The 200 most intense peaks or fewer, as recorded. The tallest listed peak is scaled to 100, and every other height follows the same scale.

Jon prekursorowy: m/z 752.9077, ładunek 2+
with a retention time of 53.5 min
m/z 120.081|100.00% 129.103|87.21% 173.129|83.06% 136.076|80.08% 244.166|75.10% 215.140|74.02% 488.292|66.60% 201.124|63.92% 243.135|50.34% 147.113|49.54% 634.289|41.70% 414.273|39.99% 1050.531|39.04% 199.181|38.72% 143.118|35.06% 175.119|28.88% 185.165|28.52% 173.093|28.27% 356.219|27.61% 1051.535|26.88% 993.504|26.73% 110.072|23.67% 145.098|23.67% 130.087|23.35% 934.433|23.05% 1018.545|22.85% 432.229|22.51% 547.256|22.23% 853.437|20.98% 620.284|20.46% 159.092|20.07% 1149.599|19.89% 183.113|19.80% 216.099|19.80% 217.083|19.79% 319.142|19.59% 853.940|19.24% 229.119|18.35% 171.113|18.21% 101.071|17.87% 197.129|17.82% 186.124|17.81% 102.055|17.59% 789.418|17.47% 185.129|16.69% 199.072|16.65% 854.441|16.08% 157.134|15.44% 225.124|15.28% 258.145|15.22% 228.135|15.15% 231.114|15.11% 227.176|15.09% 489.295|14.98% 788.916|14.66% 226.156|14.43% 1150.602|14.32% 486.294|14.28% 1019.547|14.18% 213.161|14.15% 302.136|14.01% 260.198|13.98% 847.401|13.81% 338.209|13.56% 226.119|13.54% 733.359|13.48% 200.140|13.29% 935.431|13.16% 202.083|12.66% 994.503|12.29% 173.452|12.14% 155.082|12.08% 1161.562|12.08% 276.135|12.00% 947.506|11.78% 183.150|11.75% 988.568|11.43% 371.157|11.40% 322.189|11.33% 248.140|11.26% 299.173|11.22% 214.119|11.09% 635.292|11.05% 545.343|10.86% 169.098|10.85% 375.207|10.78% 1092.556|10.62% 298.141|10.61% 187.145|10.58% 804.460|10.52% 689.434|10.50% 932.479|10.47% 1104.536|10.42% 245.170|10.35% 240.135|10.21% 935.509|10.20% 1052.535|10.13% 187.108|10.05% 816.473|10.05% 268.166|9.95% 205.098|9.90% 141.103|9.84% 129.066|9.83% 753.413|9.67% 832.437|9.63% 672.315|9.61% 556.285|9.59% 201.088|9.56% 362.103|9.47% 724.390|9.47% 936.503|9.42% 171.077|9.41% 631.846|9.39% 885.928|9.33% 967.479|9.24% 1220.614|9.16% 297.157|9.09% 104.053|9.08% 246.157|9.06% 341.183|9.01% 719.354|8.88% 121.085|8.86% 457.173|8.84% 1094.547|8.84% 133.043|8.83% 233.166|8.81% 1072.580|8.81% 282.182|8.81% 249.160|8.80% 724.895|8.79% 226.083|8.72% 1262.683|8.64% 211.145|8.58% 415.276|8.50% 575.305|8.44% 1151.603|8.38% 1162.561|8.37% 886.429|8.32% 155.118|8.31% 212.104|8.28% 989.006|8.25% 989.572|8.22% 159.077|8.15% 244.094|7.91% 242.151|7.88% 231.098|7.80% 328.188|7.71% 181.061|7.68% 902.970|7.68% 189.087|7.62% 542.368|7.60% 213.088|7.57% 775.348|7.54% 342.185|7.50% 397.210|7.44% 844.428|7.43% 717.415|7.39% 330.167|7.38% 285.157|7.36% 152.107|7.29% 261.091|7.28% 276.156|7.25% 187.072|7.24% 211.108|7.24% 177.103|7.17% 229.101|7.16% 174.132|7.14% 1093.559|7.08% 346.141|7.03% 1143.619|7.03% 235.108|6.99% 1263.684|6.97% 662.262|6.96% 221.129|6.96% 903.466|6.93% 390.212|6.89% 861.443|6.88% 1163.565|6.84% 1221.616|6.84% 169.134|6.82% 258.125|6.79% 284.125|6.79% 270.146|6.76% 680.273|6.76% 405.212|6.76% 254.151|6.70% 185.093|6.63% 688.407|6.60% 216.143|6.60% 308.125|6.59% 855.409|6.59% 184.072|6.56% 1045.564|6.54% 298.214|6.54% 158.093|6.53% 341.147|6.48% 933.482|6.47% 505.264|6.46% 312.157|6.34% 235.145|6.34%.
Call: EILVDMDFKPGIK 0.99
Mods: none
Precursor mass error: +0.1 ppm
Share of listed intensity explained: 25%
Backbone bonds with an ion: 10 of 12
Precursor neutral mass: 1503.801 Da
Interpreted peaks:
m/z 102.055: a_1
m/z 104.053: Imm-M
m/z 120.081: Imm-F
m/z 121.085: Imm-F 13C
m/z 129.103: y_1-H2O
m/z 130.087: y_1-NH3
m/z 147.113: y_1
m/z 215.140: a_2
m/z 216.143: a_2 13C
m/z 225.124: b_2-H2O
m/z 243.135: b_2
m/z 260.198: y_2
m/z 268.166: internal PGI
m/z 328.188: internal LVD
m/z 338.209: b_3-H2O
m/z 346.141: internal VDM
m/z 356.219: b_3
m/z 362.103: internal DMD
m/z 414.273: y_4
m/z 415.276: y_4 13C
m/z 542.368: y_5
m/z 575.305: y_10^2
m/z 631.846: y_11^2
m/z 689.434: y_6
m/z 804.460: y_7
m/z 935.509: y_8
m/z 1050.531: y_9
m/z 1051.535: y_9 13C
m/z 1052.535: y_9 13C2
m/z 1149.599: y_10
m/z 1150.602: y_10 13C
m/z 1151.603: y_10 13C2
m/z 1262.683: y_11
m/z 1263.684: y_11 13C

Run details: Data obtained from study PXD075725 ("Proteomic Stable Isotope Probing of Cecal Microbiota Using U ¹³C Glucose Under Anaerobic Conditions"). Recorded for this sample: organism: mouse cecal microbiota; treatment: 100% U-13C glucose labelling; medium: deoxygenated M9 medium with 0.3 g/L sodium thioglycolate; setting: anaerobic incubation. Protease used: trypsin. Which instrument and fragmentation? Orbitrap Fusion Lumos and HCD.